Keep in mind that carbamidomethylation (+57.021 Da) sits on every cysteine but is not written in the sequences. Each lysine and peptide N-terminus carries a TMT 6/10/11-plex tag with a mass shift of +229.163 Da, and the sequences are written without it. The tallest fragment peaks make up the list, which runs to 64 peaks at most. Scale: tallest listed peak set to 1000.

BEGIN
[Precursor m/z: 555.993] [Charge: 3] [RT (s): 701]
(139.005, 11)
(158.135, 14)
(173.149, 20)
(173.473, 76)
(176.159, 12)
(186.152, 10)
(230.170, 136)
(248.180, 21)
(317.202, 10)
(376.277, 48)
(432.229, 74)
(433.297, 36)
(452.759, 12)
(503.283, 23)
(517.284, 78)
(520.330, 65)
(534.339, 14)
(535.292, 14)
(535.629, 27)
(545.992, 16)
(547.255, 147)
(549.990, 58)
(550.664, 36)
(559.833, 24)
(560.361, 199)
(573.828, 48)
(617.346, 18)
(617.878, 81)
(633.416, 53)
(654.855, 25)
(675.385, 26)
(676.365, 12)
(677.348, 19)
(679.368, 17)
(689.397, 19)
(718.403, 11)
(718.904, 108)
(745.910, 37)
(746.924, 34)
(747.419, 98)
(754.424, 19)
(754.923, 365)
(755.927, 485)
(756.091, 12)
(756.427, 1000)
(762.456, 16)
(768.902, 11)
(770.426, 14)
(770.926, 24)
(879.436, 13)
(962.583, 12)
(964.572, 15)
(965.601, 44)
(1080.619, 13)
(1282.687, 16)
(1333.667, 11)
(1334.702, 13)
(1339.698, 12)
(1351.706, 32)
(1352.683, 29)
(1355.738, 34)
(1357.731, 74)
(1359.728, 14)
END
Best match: SDDKELSGK
Certainty: 99%
Other contenders: none
Modifications: only the fixed ones
Calculated monoisotopic mass: 1664.9554 Da
Matched intensity: 27%
Bond coverage: 8 of 8
Assigned peaks: {"whole tag": 230.170, "b1": 317.202, "y1": 376.277, "b2": 432.229, "y2": 433.297, "b4^2": 452.759, "b5^2": 517.284, "y3": 520.330, "b3": 547.255, "p-H2O^3": 549.990, "y6^2": 560.361, "b6^2": 573.828, "b7^2": 617.346, "y7^2": 617.878, "y4": 633.416, "y8^2": 675.385, "y5": 762.456}

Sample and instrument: The sample was obtained from Chlamydomonas reinhardtii. Experimental condition: material: extracellular vesicles from culture medium. Protein digestion was performed with trypsin. The fragmentation method was HCD, and the measurements were made on Orbitrap Fusion.